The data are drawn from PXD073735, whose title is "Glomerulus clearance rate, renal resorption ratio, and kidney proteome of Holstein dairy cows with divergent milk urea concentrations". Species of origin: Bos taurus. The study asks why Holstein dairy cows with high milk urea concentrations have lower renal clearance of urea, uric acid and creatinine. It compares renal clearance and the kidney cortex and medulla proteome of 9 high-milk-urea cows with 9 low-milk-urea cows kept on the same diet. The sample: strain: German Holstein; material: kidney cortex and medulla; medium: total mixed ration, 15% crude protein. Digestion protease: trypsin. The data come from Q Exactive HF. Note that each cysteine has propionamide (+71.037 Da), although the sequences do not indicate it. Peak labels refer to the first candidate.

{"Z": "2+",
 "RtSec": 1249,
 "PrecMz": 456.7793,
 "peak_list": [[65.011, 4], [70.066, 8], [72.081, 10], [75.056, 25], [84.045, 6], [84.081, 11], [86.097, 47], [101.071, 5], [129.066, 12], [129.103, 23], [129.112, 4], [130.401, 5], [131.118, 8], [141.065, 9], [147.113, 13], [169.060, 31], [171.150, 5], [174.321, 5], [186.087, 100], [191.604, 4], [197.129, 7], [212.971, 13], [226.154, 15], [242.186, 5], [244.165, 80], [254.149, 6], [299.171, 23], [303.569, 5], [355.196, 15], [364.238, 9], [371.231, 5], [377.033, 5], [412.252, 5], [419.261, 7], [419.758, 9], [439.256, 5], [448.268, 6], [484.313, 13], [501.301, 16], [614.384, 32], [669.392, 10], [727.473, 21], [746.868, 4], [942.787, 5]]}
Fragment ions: 147.113 [y1 +K]; 244.165 [y2 +P]; 501.301 [y4 +KE]; 614.384 [y5 +L]; 727.473 [y6 +I]; 364.238 [y6^2]; 186.087 [b2 +GQ]; 299.171 [b3 +I]; 412.252 [b4 +L]; 669.392 [b6 +KE]; 129.103 [y1-H2O]; 226.154 [y2-H2O]; 355.196 [y3-H2O]; 419.261 [y7-H2O^2]; 419.758 [y7-NH3^2]; 169.060 [b2-NH3]; 448.268 [precursor-NH3^2]; 242.186 [LK internal]; 371.231 [LKE internal]; 484.313 [ILKE internal]; 70.066 [immonium P]; 84.045 [immonium E-H2O]; 84.081 [immonium K-NH3]; 86.097 [immonium L/I]; 101.071 [immonium Q]
Ranking:
* GQILKEPK (confident, 98%)
Modifications: none
Elemental formula: C41H73N11O12
Calculated monoisotopic mass: 911.5440 Da
Mass error: +0.0 ppm
Bonds covered: 5 of 7
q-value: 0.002
Precursor neutral mass: 911.544 Da